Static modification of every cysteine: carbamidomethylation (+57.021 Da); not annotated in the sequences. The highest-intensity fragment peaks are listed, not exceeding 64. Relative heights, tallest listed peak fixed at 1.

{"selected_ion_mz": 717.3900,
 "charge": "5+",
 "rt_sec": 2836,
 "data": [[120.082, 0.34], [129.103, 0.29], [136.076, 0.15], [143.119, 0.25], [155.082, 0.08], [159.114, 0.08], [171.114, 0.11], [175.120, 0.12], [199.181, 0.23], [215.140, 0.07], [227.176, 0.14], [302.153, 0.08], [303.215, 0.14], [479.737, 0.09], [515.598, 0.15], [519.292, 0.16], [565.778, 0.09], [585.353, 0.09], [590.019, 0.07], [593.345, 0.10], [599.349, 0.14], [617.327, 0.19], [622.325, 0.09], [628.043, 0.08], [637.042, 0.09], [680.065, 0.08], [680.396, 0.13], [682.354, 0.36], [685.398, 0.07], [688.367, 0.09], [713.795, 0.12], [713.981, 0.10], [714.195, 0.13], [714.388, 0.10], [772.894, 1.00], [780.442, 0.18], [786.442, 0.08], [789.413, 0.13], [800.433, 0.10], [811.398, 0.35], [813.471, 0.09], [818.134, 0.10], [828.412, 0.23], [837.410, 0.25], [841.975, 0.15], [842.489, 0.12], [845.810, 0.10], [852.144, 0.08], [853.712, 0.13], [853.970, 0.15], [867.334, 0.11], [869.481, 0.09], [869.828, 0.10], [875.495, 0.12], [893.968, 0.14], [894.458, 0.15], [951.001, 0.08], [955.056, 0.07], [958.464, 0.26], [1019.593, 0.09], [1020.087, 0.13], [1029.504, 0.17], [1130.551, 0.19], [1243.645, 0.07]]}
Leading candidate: GLSEAKVDKIKEAANKLIEPGFLTAFEYSEKR selected as M+1 0.85 or GLSEAKVDKIKEAAN(deam)KLIEPGFLTAFEYSEKR 0.05
Calculated mass: 3580.9141 Da
Cleavages seen: 16 of 31
Source protein: Meiotic recombination protein DMC1/LIM15 homolog (DMC1, Q14565)
Position in protein: 64-95
Taxon: Homo sapiens
Measured neutral mass: 3581.914 Da (M+1 peak)
Order not fixed by the main ion series: G1-L2, S3-V7, D8-K11, E12-K16, P20-F22, S29-E30
Annotated peaks, assuming the first: 175.120: y1, 303.215: y2, 519.292: y4, 682.354: y5, 811.398: y6, 958.464: y7, 479.737: y7++, 1029.504: y8, 1130.551: y9, 565.778: y9++, 1243.645: y10, 622.325: y10++, 772.894: y13++, 515.598: y13+++, 837.410: y14++, 893.968: y15++, 171.114: b2, 685.398: b7, 585.353: b11++, 841.975: b16++, 599.349: b17+++, 955.056: b18++, 637.042: b18+++, 1019.593: b19++, 680.065: b19+++, 780.442: b22+++, 818.134: b23+++, 875.495: b25+++, 828.412: y14-H2O++, 143.119: a2, 713.795: parent-NH3^5, 155.082: int. PG, 199.181: int. LI-CO, 215.140: int. LT, 227.176: int. LI, 302.153: int. PGF, 120.082: immonium F, 136.076: immonium Y, 680.396: b19+++ iso1, 1020.087: b19++ iso1

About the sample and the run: The specimen is from Homo sapiens. Proteolysis was carried out with trypsin. Fragmentation mode: HCD.